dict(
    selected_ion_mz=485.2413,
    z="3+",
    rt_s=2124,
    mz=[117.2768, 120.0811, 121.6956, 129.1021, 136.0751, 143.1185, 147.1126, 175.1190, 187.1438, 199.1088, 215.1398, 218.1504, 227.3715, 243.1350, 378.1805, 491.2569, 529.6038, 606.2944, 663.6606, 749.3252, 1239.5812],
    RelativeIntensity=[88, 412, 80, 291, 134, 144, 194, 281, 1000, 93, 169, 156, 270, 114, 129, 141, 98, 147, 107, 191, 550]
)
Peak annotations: y1 +K at 147.1126; y2 +A at 218.1504; y3 +C(cam) at 378.1805; y5 +DI at 606.2944; y10 at 1239.5812; b2 +TL at 215.1398; y1-H2O at 129.1021; a2 at 187.1438; imm. F at 120.0811
Peptide candidates:
1) TLSRDQFDIC(cam)AK (confidence 99%)
PTMs: carbamidomethylation on C10; Molecular formula: C61H100N18O21S; Calculated monoisotopic mass: 1452.7031 Da; Explained intensity: 64%; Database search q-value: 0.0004; Source protein: Solute carrier family 12 member 4 (SLC12A4, Q9UP95); Position in protein: 314-325; Protein's organism: Homo sapiens; Observed mass: 1452.702 Da; Order not shown by the fragments: T1-L2, S3-F7, D8-I9

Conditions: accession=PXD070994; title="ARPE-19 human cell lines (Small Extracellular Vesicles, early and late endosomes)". Sample origin: Homo sapiens. The sample: strain: ARPE-19; material: late endosomes; genotype: wild type. Digestion of the proteins employed trypsin. MS instrument: Q Exactive HF.